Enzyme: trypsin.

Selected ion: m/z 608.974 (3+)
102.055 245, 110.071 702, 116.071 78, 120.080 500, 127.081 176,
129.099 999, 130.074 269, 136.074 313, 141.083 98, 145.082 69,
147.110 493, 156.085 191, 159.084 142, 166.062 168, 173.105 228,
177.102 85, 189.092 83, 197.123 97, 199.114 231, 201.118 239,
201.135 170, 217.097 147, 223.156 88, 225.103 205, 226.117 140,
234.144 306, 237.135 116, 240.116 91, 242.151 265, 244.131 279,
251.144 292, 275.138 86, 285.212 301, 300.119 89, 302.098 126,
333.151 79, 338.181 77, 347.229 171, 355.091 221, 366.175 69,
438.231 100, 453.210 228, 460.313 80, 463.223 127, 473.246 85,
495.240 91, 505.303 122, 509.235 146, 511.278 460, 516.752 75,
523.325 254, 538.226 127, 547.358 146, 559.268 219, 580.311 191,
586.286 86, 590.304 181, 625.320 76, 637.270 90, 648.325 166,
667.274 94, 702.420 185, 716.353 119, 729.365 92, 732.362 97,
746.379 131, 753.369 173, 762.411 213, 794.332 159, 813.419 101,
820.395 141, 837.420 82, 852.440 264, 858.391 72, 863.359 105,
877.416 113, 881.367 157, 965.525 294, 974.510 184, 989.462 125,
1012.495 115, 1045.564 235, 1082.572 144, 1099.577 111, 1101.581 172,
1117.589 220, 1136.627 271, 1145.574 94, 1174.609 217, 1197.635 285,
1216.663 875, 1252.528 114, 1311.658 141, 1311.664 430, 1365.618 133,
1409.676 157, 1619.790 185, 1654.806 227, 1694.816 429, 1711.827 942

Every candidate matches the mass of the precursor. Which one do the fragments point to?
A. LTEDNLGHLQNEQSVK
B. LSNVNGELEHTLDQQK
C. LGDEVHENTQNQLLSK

Final answer: C, LGDEVHENTQNQLLSK.

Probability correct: 0.99
Assignments:
1711.827	y15
110.071	imm. H
1311.664	y11
234.144	y2
102.055	imm. E
1045.564	y9
1654.806	y14
1174.609	y10
702.420	y6
347.229	y3
302.098	int. GDE
460.313	y4
366.175	int. EVH